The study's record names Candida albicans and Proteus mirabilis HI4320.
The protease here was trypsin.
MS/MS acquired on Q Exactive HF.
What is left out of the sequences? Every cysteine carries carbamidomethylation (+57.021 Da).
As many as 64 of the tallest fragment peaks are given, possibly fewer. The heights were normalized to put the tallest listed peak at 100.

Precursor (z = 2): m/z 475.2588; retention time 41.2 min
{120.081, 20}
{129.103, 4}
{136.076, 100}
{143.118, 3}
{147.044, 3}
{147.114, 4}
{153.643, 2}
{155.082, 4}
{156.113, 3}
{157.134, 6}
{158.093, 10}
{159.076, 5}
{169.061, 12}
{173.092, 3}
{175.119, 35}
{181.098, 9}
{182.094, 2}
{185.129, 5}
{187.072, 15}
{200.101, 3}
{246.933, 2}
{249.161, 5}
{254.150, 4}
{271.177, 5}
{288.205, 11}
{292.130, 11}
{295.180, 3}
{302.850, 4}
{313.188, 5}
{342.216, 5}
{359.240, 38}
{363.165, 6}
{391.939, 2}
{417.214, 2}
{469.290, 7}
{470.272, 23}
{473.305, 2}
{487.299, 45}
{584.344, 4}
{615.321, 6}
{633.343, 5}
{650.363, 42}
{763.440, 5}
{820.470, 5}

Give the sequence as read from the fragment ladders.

The precursor, m/z 475.2588 with charge state 2+, has neutral mass 948.503 Da.

Stepping through the y ions from the C-terminus, beginning from water plus a proton (19.018):
y1 175.119: +156.101 = R
y2 288.205: +113.086 = L/I
y3 359.240: +71.035 = A
y4 487.299: +128.059 = Q
y5 650.363: +163.064 = Y
y6 763.440: +113.077 = L/I
y7 820.470: +57.030 = G
How far from the last y ion to MH+? 129.04 = E

The matched sequence, EGLYQAIR, has a theoretical mass of 948.503 Da. Telling L from I takes more than these masses.

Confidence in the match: high, 99%
Ions assigned:
immonium Y 136.076
internal-AI-CO 157.134
y1-NH3 158.093
a2 159.076
b2-H2O 169.061
y1 175.119
internal-AI 185.129
b2 187.072
internal-QA 200.101
y2-NH3 271.177
y2 288.205
internal-YQ 292.130
internal-QAI 313.188
y3-NH3 342.216
y3 359.240
internal-YQA 363.165
y4-H2O 469.290
y4-NH3 470.272
y4 487.299
y5-NH3 633.343
y5 650.363
y6 763.440
y7 820.470